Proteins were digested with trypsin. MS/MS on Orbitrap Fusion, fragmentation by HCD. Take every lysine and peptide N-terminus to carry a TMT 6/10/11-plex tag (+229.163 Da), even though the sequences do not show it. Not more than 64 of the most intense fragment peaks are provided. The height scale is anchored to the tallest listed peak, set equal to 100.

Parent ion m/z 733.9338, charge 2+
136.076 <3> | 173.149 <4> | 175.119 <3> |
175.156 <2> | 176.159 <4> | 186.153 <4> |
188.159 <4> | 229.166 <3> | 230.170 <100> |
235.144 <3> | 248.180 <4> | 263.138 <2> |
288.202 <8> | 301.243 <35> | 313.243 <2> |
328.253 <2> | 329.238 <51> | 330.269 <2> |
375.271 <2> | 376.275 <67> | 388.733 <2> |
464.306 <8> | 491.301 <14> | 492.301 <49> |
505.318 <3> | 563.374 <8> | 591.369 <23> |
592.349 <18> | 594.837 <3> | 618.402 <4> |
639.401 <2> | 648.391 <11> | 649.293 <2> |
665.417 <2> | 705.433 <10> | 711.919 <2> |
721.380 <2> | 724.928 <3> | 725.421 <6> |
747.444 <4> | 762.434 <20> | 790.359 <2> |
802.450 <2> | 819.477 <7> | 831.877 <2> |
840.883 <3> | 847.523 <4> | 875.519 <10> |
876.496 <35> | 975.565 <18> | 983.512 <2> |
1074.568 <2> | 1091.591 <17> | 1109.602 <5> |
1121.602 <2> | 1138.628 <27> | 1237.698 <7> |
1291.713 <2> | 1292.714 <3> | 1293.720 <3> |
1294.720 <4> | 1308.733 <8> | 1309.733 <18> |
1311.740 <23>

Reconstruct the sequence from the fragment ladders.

The precursor at m/z 733.9338 with charge 2+ has a neutral mass of 1465.853 Da.

In the y series, reading runs from the C-terminus and begins at water plus a proton (19.018):
y1 376.275: +357.257 = K(+229.16)
y2 491.301: +115.026 = D
y3 592.349: +101.048 = T
y4 705.433: +113.084 = L/I
y5 819.477: +114.044 = N
y6 876.496: +57.019 = G
y7 975.565: +99.069 = V
y8 1138.628: +163.063 = Y
End of the y ladder to MH+: 328.23 = V with the terminal +229.16

b series from the N-terminal end, starting value H+ (1.007):
b1 329.238: +328.231 = V with the terminal +229.16
b2 492.301: +163.063 = Y
b3 591.369: +99.068 = V
b4 648.391: +57.022 = G
b5 762.434: +114.043 = N
b6 875.519: +113.085 = L/I
b8 1091.591: +216.072 = possibly D + T, or E + S
The gap from the last b ion to the whole peptide (MH+, less water) is 357.26, which corresponds to K(+229.16)

VYVGNLTDK is the matched peptide, and its calculated mass is 1465.855 Da. Caveat: nothing in these steps tells L from I.

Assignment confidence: 0.99
Peak labels:
136.08  imm(Y)
230.17  whole tag
235.14  internal-YV-CO
263.14  internal-YV
301.24  a1
329.24  b1
376.28  y1
464.31  a2
491.30  y2
492.30  b2
563.37  a3
591.37  b3
592.35  y3
648.39  b4
705.43  y4
724.93  parent-H2O++
725.42  parent-NH3++
762.43  b5
802.45  y5-NH3
819.48  y5
847.52  a6
875.52  b6
876.50  y6
975.57  y7
1074.57  b8-NH3
1091.59  b8
1121.60  y8-NH3
1138.63  y8